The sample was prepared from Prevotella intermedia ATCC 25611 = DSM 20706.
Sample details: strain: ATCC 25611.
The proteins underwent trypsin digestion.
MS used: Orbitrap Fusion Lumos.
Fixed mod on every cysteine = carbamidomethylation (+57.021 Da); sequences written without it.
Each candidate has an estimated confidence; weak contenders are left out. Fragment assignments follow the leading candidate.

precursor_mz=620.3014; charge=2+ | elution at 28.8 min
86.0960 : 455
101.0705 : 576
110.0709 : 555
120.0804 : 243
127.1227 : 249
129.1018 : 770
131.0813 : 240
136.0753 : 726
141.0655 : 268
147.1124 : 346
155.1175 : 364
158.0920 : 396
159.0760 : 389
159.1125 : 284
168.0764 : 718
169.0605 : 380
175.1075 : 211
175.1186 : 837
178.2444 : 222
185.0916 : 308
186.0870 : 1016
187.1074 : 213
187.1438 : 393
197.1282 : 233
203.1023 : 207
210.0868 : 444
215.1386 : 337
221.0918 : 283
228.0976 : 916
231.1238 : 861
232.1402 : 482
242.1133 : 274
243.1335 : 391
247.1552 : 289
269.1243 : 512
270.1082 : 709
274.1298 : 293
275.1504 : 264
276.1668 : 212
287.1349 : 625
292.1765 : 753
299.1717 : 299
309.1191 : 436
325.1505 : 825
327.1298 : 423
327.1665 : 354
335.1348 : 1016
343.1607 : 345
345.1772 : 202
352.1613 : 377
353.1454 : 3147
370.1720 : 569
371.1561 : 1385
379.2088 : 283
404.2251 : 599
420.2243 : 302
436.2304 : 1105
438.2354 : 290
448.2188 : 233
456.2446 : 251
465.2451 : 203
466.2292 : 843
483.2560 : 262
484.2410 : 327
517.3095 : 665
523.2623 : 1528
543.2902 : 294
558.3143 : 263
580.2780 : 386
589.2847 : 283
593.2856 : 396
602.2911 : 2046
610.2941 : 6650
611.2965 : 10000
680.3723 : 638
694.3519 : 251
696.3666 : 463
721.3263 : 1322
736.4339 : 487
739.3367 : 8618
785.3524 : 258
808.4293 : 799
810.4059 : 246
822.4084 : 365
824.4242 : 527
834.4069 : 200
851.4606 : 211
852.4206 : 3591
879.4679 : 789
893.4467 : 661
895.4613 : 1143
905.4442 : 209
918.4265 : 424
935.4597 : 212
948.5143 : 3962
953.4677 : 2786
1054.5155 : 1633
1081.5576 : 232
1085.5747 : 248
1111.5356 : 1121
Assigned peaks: y1 (175.12); y2 (232.14); y3 (379.21); y4 (436.23); y5 (523.26); y6 (610.29); y7 (739.34); y7^2+ (370.17); y8 (852.42); y9 (953.47); y10 (1054.52); y11 (1111.54); b2 (186.09); b3 (287.13); y7-H2O (721.33); y8-H2O (834.41); y9-H2O (935.46); b2-H2O (168.08); b2-NH3 (169.06); b3-H2O (269.12); b3-NH3 (270.11); b4-NH3 (371.16); b5-H2O (483.26); b5-NH3 (484.24); a1 (101.07); a2 (158.09); p-H2O^2+ (611.30); int(GT-CO) (131.08); int(GT-H2O) (141.07); int(GT) (159.08); int(TT-CO) (175.11); int(TT-H2O) (185.09); int(TL-CO) (187.14); int(TL-H2O) (197.13); int(TT) (203.10); int(TL) (215.14); int(LE) (243.13); Imm-L/I (86.10); Imm-F (120.08)
Putative IDs:
- QGTTLESSGFGR 99%
Molecular formula: C51H82N16O20
Backbone bonds with an ion: 11 of 11
Measured neutral mass: 1238.588 Da
Residues the ladder does not order: none